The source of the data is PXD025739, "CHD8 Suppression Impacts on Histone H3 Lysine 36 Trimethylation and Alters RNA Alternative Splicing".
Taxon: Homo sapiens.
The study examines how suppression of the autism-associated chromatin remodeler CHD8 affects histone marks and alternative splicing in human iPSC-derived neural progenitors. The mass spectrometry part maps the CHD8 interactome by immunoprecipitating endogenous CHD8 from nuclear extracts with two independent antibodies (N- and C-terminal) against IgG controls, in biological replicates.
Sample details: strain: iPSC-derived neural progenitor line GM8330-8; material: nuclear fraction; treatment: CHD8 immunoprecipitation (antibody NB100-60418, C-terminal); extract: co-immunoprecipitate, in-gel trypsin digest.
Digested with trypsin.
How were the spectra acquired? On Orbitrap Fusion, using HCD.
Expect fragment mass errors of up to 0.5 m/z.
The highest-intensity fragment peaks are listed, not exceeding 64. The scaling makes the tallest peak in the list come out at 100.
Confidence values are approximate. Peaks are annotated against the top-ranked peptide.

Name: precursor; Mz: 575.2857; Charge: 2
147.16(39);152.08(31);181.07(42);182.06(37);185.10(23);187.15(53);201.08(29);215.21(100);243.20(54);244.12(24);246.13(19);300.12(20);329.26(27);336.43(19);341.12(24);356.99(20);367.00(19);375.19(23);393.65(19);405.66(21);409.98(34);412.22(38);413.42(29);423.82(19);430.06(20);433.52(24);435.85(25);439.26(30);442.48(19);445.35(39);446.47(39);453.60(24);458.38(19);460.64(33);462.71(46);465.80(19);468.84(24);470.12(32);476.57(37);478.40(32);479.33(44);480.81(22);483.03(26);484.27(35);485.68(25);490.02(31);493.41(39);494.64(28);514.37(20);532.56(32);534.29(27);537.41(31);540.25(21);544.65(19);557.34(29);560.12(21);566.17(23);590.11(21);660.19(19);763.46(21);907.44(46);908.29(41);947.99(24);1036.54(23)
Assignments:
147.16 → y1
246.13 → y2
375.19 → y3
590.11 → y5
907.44 → y8
1036.54 → y9
243.20 → b2
560.12 → b5
458.38 → y4-H2O
215.21 → a2
566.17 → parent-H2O^2+
Best match: LESTENTEVK (prob. 0.99)
PTMs: none | Molecular formula: C47H80N12O21 | Mass error: +0.7 ppm | Explained intensity: 20% | Bond coverage: 6 of 9 | Protein: Zinc finger protein 292 (ZNF292, O60281) | Location: 359-368